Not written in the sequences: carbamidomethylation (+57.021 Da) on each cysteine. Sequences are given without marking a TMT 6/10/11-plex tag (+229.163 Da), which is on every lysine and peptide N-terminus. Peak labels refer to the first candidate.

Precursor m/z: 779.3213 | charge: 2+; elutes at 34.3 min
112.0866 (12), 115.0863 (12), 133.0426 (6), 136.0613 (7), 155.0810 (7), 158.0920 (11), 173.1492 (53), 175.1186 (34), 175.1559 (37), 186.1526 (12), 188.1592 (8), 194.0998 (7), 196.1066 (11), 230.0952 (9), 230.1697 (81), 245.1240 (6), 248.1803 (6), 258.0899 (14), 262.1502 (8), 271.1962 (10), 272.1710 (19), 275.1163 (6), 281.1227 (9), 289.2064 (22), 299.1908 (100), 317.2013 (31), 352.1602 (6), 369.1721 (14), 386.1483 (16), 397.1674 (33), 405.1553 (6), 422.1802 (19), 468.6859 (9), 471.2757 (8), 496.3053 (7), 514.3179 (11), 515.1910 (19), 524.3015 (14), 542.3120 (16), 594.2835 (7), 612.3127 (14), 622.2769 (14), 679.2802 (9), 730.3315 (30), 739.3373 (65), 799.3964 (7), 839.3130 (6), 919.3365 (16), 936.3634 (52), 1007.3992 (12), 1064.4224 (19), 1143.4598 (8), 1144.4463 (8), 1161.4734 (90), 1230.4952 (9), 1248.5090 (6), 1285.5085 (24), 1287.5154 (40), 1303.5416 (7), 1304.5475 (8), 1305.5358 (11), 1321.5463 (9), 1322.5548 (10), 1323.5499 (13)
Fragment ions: y1 = 175.1186; y2 = 262.1502; y3 = 422.1802; y5 = 679.2802; y6 = 839.3130; y7 = 936.3634; y7(2+) = 468.6859; y8 = 1007.3992; y9 = 1064.4224; y10 = 1161.4734; b1 = 397.1674; b4 = 622.2769; y1-17 = 158.0920; y2-17 = 245.1240; y3-17 = 405.1553; y7-17 = 919.3365; y10-18 = 1143.4598; y10-17 = 1144.4463; b4-98 = 524.3015; a1 = 369.1721; a4 = 594.2835; prec-98(2+) = 730.3315; PCQ internal = 386.1483; PCQE internal = 515.1910; imm. R-17 = 112.0866; imm. C(cam) = 133.0426; whole tag = 230.1697
Proposed peptide: S(+79.97)PGAPCQECSR [high, 99%]
Modifications: phosphorylation on S1 | Molecular formula: C55[13C]4H98N18[15N]O24PS2 | Theoretical neutral mass: 1556.6316 Da | Error: -2.3 ppm | Matched intensity: 46% | Cleavages seen: 9 of 10 | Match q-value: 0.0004 | Protein match: E3 ubiquitin-protein ligase RNF216 (RNF216, Q9NWF9) | Location: 719-729 | Neutral mass: 1556.628 Da | Order taken from the database: Q7-E8

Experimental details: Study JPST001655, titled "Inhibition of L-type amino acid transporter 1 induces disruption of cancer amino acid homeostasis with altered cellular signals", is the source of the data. Taxon: Homo sapiens. Tryptic phosphopeptides enriched by Fe(III)-IMAC, TMT 10-plex labeled, mixed, high pH C18 fractionated; nano LC-MS/MS on Q Exactive, MS2-based TMT quantitation. The digestion used trypsin. Instrument | Q Exactive.